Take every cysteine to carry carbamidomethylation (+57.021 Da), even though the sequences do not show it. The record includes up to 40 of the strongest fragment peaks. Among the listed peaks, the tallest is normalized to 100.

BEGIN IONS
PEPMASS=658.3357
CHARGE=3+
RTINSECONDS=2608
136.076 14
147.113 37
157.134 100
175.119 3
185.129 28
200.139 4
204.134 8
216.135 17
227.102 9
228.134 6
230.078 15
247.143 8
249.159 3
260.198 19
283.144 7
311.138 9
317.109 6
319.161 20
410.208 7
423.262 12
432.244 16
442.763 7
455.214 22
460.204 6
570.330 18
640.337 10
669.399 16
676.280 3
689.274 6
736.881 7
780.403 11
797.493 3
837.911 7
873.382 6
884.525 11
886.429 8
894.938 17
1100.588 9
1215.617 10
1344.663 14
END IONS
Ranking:
1) ALNDSKEDSESKVFYLK, 0.99
Calculated monoisotopic mass: 1971.9789 Da
Error: +3.2 ppm
Protein match: 14-3-3 domain-containing protein (DPMN_086258, A0A9D3YH81)
Protein positions: 109-125
Taxon: Dreissena polymorpha
Residues the ladder does not order: A1-L2, S9-E10
Explained peaks: {"136.076": "imm Y", "147.113": "y1", "157.134": "a2", "185.129": "b2", "200.139": "internal LN-CO", "216.135": "internal SK", "228.134": "internal LN", "230.078": "internal ND", "247.143": "internal VF", "260.198": "y2", "283.144": "internal FY-CO", "311.138": "internal FY", "317.109": "internal NDS", "410.208": "internal VFY", "423.262": "y3", "442.763": "y7++", "460.204": "internal DSKE", "570.330": "y4", "669.399": "y5", "736.881": "y12++", "780.403": "y13++", "797.493": "y6", "837.911": "y14++", "873.382": "b8", "884.525": "y7", "886.429": "y15-NH3++", "894.938": "y15++", "1100.588": "y9", "1215.617": "y10", "1344.663": "y11"}

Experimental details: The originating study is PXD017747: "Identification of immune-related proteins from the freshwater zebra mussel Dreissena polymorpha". Sample species: Dreissena polymorpha. Hemolymph centrifuged into hemocytes (Tri-reagent extraction) and plasma (acetone precipitation); short SDS-PAGE migration, single band, trypsin digestion; nanoLC C18 90 min gradient, Q Exactive HF data-dependent Top20, spectral counting. Digestion: trypsin. Note that the instrument was Q Exactive HF.